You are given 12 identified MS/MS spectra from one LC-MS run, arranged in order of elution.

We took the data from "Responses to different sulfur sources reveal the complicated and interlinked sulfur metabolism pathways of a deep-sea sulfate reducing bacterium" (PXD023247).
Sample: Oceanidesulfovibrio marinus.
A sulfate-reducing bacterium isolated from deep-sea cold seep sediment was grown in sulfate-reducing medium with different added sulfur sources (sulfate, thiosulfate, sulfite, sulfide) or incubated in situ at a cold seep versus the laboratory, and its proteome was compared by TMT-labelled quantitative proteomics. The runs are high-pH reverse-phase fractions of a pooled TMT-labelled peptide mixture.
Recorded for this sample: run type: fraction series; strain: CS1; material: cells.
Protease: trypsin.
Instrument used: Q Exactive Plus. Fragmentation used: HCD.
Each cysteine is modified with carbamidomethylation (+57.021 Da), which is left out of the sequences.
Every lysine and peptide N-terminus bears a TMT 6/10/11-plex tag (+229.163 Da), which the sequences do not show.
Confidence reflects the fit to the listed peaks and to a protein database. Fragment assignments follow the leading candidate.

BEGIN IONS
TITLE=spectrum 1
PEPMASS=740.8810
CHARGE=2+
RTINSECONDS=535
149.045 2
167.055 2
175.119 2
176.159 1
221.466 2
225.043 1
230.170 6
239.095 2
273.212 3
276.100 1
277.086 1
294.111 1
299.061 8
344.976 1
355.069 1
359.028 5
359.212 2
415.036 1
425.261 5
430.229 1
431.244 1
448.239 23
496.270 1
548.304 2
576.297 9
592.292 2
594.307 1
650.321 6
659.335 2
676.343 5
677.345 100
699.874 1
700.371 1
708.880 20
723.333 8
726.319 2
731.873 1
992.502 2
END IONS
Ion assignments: y1 at 175.12; y3 at 425.26; b1 at 359.21; b2 at 496.27; b7-CH4SO at 992.50; p-CH4SO++ at 708.88; p-H2O++ at 731.87; tag ion at 230.17
Sequence: EHLANM[+15.9949]DHLR
Reliability: 0.90

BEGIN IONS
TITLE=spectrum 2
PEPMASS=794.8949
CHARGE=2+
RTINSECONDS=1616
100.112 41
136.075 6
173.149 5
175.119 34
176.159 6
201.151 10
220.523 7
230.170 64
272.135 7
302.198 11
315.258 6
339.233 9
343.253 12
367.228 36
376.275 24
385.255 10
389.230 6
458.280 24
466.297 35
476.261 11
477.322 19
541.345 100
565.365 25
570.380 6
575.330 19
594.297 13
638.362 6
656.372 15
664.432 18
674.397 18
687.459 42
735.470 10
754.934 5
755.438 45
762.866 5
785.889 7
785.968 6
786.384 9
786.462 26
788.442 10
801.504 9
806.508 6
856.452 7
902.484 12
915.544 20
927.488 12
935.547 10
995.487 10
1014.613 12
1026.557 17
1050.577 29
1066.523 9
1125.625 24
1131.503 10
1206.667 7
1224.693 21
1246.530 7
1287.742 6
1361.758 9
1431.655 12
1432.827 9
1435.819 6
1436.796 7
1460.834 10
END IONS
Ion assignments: y1 at 175.12; y5 at 594.30; y10 at 1131.50; y11 at 1246.53; b1 at 343.25; b2 at 458.28; b7 at 995.49; b8 at 1066.52; y2-NH3 at 272.14; a1 at 315.26; p-H2O++ at 785.89; p-NH3++ at 786.38; imm Y at 136.08; tag ion at 230.17
Sequence: LDSSYAEAYANR
Reliability: 0.90

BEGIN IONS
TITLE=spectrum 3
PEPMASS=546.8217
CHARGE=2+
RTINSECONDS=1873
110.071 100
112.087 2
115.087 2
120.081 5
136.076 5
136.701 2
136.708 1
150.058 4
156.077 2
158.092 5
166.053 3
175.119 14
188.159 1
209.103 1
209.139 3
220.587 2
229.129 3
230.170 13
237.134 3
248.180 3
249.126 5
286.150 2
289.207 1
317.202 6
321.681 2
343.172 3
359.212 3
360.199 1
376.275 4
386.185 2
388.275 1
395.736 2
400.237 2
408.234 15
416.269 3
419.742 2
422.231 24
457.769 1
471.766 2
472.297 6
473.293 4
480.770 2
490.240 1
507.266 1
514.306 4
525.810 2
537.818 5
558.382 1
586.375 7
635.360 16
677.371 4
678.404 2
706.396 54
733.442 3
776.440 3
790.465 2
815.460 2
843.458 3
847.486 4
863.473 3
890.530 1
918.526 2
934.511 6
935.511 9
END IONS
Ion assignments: y1 at 175.12; y4 at 360.20; y5 at 507.27; y7 at 677.37; y8 at 776.44; b1 at 317.20; b2 at 416.27; b3 at 473.29; b4 at 586.38; b5 at 733.44; b6 at 790.47; b7 at 847.49; b8 at 918.53; y1-NH3 at 158.09; y2-NH3 at 229.13; y3-NH3 at 286.15; y4-NH3 at 343.17; y5-NH3 at 490.24; a1 at 289.21; a2 at 388.28; a4 at 558.38; a8 at 890.53; p-H2O++ at 537.82; imm R-NH3 at 112.09; imm F at 120.08; tag ion at 230.17
Sequence: SVGLFGGAR
Reliability: 0.99

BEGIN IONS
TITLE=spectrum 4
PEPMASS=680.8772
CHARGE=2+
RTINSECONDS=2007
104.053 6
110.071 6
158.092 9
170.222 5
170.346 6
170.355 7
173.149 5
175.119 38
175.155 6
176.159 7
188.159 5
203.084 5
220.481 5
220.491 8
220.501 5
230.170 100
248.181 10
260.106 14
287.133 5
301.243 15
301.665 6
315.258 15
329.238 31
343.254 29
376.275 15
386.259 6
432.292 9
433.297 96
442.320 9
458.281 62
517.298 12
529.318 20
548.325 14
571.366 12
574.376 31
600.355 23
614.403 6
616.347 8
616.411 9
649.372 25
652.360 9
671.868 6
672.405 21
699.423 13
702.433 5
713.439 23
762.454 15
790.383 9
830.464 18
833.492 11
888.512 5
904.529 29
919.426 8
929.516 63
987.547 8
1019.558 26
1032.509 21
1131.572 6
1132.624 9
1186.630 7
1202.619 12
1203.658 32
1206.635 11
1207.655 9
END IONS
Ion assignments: y1 at 175.12; y6 at 790.38; y7 at 919.43; y8 at 1032.51; b1 at 329.24; b2 at 442.32; b3 at 571.37; b4 at 699.42; b5 at 830.46; b6 at 929.52; b8 at 1186.63; y1-NH3 at 158.09; y2-NH3 at 287.13; a1 at 301.24; p-H2O++ at 671.87; imm M at 104.05; tag ion at 230.17
Sequence: VLEQMVQER
Reliability: 0.99
Another precursor seems to contribute: IDAALTDGK/2 at m/z 681.41, with y1 at 376.28; y2 at 433.30; b2 at 458.28; b3 at 529.32; y3 at 548.33; b4 at 600.36; y4 at 649.37; b5 at 713.44; y5 at 762.45; y6 at 833.49; y7 at 904.53; y8 at 1019.56

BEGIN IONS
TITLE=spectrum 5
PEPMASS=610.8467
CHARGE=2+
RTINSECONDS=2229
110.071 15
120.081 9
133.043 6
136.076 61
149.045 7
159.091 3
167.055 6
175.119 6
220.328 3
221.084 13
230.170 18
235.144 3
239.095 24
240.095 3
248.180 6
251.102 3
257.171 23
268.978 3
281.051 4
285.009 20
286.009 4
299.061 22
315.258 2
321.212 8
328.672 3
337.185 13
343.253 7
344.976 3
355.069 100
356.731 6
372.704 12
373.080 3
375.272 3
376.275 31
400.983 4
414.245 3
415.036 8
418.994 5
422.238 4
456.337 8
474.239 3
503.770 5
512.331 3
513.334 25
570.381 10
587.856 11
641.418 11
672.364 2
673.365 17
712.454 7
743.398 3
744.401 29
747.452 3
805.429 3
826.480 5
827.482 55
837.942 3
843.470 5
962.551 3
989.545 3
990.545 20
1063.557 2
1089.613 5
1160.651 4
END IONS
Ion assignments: y1 at 175.12; y7 at 747.45; b2 at 474.24; b5 at 805.43; imm F at 120.08; tag ion at 230.17
Sequence: EDALFLGAR
Reliability: 0.90

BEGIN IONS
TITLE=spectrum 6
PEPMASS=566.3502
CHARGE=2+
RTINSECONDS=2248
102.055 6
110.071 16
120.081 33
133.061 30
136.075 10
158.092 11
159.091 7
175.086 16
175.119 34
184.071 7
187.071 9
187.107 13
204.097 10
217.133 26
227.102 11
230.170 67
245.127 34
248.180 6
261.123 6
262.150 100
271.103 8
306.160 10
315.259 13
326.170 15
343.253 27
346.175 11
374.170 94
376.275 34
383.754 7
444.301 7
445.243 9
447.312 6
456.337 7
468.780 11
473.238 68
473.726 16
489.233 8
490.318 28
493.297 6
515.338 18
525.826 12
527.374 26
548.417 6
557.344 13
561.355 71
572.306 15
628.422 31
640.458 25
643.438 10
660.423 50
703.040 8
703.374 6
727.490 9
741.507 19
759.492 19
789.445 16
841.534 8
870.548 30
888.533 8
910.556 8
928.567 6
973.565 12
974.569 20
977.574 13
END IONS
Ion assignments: y1 at 175.12; y2 at 262.15; y7 at 789.45; b1 at 343.25; b2 at 444.30; b3 at 515.34; b4 at 628.42; b5 at 741.51; b6 at 870.55; y1-NH3 at 158.09; y2-NH3 at 245.13; y3-NH3 at 374.17; a1 at 315.26; p-H2O++ at 557.34; imm E at 102.06; tag ion at 230.17
Sequence: LTAIIESR
Reliability: 0.99

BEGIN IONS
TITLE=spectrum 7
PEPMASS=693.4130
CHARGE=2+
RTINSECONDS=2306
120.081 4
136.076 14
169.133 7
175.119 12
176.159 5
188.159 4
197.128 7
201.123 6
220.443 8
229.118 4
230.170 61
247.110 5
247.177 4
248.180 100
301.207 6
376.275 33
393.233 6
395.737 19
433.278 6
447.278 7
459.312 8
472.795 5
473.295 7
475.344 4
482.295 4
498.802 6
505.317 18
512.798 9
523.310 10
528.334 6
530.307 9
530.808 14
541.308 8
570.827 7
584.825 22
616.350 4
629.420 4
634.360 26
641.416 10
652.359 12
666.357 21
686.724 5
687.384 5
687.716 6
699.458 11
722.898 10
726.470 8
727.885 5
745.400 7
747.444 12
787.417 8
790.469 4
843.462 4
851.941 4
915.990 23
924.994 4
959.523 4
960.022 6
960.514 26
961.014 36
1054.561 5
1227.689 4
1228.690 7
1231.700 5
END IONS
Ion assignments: y1 at 175.12; y7 at 745.40; b1 at 301.21; b4 at 528.33; b5 at 641.42; tag ion at 230.17
Sequence: AGGIIPATAMVR
Reliability: 0.90

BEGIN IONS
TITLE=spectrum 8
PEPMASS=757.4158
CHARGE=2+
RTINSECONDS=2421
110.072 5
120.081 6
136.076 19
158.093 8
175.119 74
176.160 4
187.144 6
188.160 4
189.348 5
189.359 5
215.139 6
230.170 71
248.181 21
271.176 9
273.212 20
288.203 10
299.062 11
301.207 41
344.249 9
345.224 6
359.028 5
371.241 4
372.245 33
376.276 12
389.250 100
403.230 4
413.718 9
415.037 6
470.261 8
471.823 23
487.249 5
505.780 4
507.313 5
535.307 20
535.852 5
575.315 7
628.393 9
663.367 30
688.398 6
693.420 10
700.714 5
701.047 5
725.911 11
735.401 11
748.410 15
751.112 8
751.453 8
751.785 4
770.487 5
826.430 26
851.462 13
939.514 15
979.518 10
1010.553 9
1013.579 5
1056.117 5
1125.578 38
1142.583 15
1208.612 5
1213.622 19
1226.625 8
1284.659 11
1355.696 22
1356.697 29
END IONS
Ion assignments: y1 at 175.12; y2 at 288.20; y3 at 389.25; y5 at 575.32; y6 at 688.40; y7 at 851.46; y8 at 979.52; y9 at 1142.58; y10 at 1213.62; b1 at 301.21; b2 at 372.25; b3 at 535.31; b4 at 663.37; b5 at 826.43; b6 at 939.51; b7 at 1010.55; b8 at 1125.58; b9 at 1226.63; y1-NH3 at 158.09; y2-NH3 at 271.18; y3-H2O at 371.24; y4-NH3 at 487.25; b9-H2O at 1208.61; a1 at 273.21; a2 at 344.25; a3 at 507.31; p-H2O++ at 748.41; int(TI-CO) at 187.14; int(TI) at 215.14; imm Y at 136.08; tag ion at 230.17
Sequence: AAYQYLADTIR
Reliability: 0.99

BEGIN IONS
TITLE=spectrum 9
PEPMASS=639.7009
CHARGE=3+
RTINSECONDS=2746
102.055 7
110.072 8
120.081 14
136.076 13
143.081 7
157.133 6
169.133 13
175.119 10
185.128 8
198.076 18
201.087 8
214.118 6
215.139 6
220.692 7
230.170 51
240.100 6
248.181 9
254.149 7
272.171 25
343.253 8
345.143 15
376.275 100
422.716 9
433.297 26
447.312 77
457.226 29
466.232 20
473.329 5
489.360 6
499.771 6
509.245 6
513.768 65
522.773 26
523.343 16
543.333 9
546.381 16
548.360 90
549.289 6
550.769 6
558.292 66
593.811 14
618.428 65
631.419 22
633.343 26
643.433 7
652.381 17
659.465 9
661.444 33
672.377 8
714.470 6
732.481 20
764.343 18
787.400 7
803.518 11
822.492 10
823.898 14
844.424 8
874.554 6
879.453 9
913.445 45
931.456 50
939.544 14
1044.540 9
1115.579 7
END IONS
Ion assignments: y1 at 376.28; y2 at 433.30; y3 at 546.38; y4 at 659.47; b6 at 764.34; imm E at 102.06; tag ion at 230.17
Sequence: GGESGM[+15.9949]PVGLQLIGK
Reliability: 0.90

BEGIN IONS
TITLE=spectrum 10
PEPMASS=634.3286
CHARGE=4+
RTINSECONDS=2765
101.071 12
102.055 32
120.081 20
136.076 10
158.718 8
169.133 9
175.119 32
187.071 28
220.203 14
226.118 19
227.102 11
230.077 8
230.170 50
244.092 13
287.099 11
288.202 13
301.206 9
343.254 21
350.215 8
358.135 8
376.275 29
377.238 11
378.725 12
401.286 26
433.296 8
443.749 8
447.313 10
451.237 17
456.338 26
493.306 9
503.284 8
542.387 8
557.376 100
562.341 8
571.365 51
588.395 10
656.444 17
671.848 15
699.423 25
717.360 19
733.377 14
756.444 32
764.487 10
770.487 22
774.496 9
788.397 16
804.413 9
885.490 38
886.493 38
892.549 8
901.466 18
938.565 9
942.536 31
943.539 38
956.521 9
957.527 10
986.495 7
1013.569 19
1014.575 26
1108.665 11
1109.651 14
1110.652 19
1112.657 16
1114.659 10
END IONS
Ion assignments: y1 at 175.12; y6 at 733.38; y7 at 804.41; y8 at 901.47; y8++ at 451.24; b5 at 717.36; b6 at 788.40; b8 at 986.50; imm Q at 101.07; imm E at 102.06; imm F at 120.08; tag ion at 230.17
Sequence: SEVGDAPTPQPEPVPAGFAWPR
Reliability: 0.90

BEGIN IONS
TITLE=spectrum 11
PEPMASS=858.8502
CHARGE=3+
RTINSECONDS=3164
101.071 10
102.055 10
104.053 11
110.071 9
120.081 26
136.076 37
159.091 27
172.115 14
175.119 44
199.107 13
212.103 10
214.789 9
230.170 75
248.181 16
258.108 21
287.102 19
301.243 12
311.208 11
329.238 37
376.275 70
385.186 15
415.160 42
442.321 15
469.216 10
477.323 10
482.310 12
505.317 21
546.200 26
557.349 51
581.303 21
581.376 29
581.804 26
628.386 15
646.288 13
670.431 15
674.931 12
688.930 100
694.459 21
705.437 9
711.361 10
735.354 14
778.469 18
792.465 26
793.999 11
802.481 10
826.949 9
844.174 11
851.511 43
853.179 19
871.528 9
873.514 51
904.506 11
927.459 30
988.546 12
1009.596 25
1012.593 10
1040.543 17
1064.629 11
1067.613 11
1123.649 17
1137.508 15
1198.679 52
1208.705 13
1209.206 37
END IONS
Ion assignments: y1 at 175.12; y8 at 802.48; y9 at 873.51; y10 at 988.55; y12 at 1198.68; y13++ at 778.47; y15++ at 871.53; y17++ at 1009.60; y19++ at 1123.65; b1 at 329.24; b2 at 442.32; b3 at 557.35; b4 at 670.43; b8++ at 688.93; b10++ at 794.00; b11++ at 851.51; a1 at 301.24; p-NH3+++ at 853.18; imm Y at 136.08; tag ion at 230.17
Sequence: VIDLYSVKPIDAGTLTIAAR
Reliability: 0.99

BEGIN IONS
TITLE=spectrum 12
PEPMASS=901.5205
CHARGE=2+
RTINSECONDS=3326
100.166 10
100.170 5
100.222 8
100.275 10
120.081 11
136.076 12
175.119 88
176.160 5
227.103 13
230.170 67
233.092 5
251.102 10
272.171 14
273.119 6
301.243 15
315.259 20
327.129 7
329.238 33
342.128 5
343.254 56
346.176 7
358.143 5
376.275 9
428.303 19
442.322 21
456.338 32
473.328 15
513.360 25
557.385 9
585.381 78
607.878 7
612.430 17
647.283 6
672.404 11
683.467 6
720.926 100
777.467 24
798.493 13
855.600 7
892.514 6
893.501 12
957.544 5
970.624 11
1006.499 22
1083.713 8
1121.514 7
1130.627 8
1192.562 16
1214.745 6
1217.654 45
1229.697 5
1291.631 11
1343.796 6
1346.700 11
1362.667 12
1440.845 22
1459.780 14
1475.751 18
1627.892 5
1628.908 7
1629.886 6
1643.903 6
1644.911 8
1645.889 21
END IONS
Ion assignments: y1 at 175.12; y6 at 672.40; y9 at 957.54; y11 at 1217.65; y12 at 1346.70; y13 at 1459.78; b1 at 343.25; b2 at 456.34; b3 at 585.38; b8 at 1130.63; b9 at 1229.70; y2-NH3 at 273.12; a1 at 315.26; a3 at 557.39; p-H2O++ at 892.51; imm Y at 136.08; tag ion at 230.17
Sequence: LLEPYGVEVLGLDR
Reliability: 0.99